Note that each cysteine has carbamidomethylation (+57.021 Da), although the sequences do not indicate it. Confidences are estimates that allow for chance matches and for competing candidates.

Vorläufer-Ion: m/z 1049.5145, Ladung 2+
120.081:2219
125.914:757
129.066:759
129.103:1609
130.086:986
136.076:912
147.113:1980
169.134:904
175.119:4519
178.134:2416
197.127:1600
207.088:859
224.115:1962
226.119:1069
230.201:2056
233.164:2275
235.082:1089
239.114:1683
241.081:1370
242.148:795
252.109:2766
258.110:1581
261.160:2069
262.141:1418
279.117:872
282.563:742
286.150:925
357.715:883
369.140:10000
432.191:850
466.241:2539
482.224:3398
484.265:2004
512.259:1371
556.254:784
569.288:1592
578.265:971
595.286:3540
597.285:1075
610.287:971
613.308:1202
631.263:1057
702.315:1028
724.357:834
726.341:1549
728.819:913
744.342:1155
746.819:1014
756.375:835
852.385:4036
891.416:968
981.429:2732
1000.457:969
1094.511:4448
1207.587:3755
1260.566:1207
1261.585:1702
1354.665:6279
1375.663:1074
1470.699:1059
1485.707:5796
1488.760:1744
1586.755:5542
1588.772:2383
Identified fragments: 175.119 y1 +R; 466.241 y3 +YQ; 595.286 y4 +E; 852.385 y6 +QE; 981.429 y7 +E; 1094.511 y8 +L; 1207.587 y9 +I; 1354.665 y10 +F; 1485.707 y11 +M; 1586.755 y12 +T; 261.160 b2 +LF; 512.259 b4 +NH; 613.308 b5 +T; 744.342 b6 +M; 891.416 b7 +F; 286.150 y2-NH3; 578.265 y4-NH3; 726.341 b6-H2O; 233.164 a2; 484.265 a4; 224.115 int(NH-CO); 239.114 int(HT); 252.109 int(NH); 258.110 int(EQ); 279.117 int(MF); 120.081 Imm-F; 136.076 Imm-Y
Match: LFNHTMFILEQEEYQR - confident, 99%
Bond coverage: 11 of 15; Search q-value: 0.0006; Precursor neutral mass: 2097.014 Da

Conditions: The material is from Homo sapiens. Sample details: strain: MDA-MB-468; material: cell lysate; extract: anti-Flag immunopurification, on-bead digest. The enzyme used for digestion was trypsin. These are HCD spectra acquired on Q Exactive Plus.